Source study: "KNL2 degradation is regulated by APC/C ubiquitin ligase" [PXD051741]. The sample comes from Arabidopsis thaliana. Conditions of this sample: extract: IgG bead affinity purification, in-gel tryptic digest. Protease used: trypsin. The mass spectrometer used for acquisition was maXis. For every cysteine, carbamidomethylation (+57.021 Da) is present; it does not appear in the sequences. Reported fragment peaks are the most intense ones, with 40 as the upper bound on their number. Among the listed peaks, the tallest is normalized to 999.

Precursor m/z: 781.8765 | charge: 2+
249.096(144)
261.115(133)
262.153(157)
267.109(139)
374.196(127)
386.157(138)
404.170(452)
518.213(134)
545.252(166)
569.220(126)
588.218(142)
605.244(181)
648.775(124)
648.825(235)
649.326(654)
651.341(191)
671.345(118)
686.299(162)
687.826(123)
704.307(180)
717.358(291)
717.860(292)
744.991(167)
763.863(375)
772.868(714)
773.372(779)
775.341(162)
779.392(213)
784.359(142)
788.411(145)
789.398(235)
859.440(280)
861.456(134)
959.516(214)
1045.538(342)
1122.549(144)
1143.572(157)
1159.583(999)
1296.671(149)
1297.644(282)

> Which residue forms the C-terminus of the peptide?
Arginine, i.e. R.

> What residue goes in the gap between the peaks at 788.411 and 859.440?
Gap: 71.029 | Match: alanine (A) | Residue mass: 71.037

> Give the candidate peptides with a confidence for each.
EHHNSVAHFLESR (confidence 0.99)

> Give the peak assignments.
b2-H2O	249.096
y2	262.153
b2	267.109
b3-H2O	386.157
b3	404.170
b4	518.213
b5-NH3	588.218
b5	605.244
y11²⁺	648.825
y5	651.341
b6-H2O	686.299
b6	704.307
y12²⁺	717.358
y12²⁺+i	717.860
parent-H2O²⁺	772.868
parent-NH3²⁺	773.372
b7	775.341
y6	788.411
y7	859.440
y9	1045.538
y10	1159.583

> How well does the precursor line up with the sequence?
The computed m/z is 781.8766; the error is therefore -0.1 ppm.

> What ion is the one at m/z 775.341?
The peak at m/z 775.341 comes from b7, that is, the first 7 residues (EHHNSVA), charge 1+.

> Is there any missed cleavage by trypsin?
It has none.

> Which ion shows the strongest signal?
m/z 1159.583 is y10: the last 10 residues (NSVAHFLESR), charge 1+.